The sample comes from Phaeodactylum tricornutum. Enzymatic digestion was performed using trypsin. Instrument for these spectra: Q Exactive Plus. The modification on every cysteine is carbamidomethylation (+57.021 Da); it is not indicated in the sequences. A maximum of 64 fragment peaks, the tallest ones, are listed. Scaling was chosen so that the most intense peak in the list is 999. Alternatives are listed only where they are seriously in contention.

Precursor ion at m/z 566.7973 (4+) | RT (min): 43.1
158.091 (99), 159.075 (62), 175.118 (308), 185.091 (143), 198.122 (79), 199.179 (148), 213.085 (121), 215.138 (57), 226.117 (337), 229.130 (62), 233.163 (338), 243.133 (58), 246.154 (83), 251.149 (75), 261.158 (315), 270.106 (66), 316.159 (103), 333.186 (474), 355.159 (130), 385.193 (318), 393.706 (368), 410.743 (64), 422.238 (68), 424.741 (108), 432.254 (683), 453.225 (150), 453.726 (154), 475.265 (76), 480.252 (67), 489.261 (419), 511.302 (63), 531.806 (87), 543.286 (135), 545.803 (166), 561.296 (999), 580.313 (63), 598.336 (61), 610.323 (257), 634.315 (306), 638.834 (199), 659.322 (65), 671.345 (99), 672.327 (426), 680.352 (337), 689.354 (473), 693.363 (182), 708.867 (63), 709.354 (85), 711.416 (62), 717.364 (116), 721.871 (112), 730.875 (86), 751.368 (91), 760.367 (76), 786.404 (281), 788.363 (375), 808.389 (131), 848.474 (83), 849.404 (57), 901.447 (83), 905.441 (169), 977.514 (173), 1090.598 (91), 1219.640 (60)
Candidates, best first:
#1 IFLHSLHELEGTTPQEVSAR, 99%
Modified residues: none; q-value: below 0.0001; Protein match: Acetyl-coa carboxylase (ACC1, B7G7S4); Organism: Phaeodactylum tricornutum; Order not fixed by the main ion series: I1-F2, L3-H4
Explained peaks:
y1	175.118
y2	246.154
y3	333.186
y4	432.254
y5	561.296
y6	689.354
y7	786.404
y7++	393.706
b2	261.158
b4	511.302
b5	598.336
b6	711.416
b7	848.474
b7++	424.741
b8	977.514
b8++	489.261
b9	1090.598
b9++	545.803
b10	1219.640
b10++	610.323
b11++	638.834
y1-NH3	158.091
y2-NH3	229.130
y3-NH3	316.159
y5-H2O	543.286
y6-H2O	671.345
y6-NH3	672.327
y7-NH3++	385.193
b8-H2O++	480.252
b12-H2O++	680.352
b13-H2O++	730.875
a2	233.163
internal-GT	159.075
internal-PQ-CO	198.122
internal-EL-CO	215.138
internal-PQ	226.117
internal-EL	243.133
internal-LH	251.149
internal-PQE	355.159